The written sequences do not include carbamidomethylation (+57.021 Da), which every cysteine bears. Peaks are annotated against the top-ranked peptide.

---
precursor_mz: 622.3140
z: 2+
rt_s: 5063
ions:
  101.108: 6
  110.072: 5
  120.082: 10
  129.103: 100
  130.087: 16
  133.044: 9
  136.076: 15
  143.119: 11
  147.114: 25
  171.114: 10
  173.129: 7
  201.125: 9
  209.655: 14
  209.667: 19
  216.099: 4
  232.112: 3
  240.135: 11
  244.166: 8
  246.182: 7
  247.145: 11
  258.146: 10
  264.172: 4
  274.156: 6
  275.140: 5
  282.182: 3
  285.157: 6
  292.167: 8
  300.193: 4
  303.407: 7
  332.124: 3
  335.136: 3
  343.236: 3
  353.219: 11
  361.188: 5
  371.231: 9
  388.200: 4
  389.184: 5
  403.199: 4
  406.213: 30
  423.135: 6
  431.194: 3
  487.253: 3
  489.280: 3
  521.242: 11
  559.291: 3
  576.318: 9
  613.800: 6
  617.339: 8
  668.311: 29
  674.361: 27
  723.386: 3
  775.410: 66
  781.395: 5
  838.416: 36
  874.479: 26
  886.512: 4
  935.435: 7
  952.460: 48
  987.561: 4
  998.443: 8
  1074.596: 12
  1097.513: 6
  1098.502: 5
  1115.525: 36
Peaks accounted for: 147.114 = y1+ +K; 246.182 = y2+ +V; 521.242 = y4+ +DC; 668.311 = y5+ +F; 781.395 = y6+ +I; 952.460 = y8+ +NG; 1115.525 = y9+ +Y; 292.167 = b2+ +KY; 406.213 = b3+ +N; 576.318 = b5+ +GI; 723.386 = b6+ +F; 838.416 = b7+ +D; 998.443 = b8+ +C; 1097.513 = b9+ +V; 129.103 = y1-H2O+; 130.087 = y1-NH3+; 935.435 = y8-NH3+; 1098.502 = y9-NH3+; 274.156 = b2-H2O+; 275.140 = b2-NH3+; 388.200 = b3-H2O+; 389.184 = b3-NH3+; 559.291 = b5-NH3+; 101.108 = a1+; 264.172 = a2+; 613.800 = precursor-NH3++; 143.119 = int(GI-CO); 171.114 = int(GI); 285.157 = int(NGI); 335.136 = int(YNG); 423.135 = int(FDC); 120.082 = immonium F; 133.044 = immonium C(cam); 136.076 = immonium Y
Peptide: KYNGIFDCVK (0.99)
Mods: only the fixed ones
Molecular formula: C56H86N14O16S
Theoretical neutral mass: 1242.6067 Da
Mass error: +5.4 ppm
Bond coverage: 9 of 9
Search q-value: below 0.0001
Species: Drosophila melanogaster
Residues the ladder does not order: none

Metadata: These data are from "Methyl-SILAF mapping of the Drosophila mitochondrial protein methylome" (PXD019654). Species of origin: Drosophila melanogaster. Cleaved with trypsin. Fragmentation | HCD.